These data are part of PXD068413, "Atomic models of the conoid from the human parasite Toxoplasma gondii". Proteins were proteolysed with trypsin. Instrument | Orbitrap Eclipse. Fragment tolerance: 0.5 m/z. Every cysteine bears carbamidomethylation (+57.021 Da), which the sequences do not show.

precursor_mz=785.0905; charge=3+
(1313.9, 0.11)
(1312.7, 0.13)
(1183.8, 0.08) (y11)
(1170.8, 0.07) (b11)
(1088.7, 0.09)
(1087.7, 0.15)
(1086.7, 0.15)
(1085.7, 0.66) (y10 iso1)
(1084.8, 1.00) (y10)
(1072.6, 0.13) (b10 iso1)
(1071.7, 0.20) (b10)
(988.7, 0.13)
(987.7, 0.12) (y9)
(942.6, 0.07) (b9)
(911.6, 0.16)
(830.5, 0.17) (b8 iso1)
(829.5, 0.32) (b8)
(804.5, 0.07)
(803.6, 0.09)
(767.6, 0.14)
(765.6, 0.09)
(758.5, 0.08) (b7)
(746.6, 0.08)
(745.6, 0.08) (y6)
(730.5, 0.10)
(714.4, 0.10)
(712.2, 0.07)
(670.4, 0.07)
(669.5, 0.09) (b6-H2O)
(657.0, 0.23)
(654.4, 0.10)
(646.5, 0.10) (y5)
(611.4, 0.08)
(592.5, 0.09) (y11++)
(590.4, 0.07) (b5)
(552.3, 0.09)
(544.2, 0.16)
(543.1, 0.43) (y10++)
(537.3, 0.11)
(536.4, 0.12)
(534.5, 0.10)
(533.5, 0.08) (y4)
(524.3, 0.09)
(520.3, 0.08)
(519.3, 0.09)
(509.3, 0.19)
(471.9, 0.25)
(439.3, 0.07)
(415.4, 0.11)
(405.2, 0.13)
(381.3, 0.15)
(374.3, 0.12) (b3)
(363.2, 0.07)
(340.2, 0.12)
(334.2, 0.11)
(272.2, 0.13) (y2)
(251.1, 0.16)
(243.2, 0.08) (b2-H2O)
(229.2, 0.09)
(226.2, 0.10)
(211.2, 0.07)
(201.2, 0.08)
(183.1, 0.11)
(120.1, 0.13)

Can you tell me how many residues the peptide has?
A total of 22 residues.

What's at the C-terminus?
R (arginine).

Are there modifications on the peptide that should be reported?
Yes, list oxidation on M1.

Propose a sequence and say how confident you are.
M(ox)LLTDPAALEVVPGGQVLNFPR
Match confidence: 0.99

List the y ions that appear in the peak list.
y2, y4, y5, y6, y9, y10 and y11.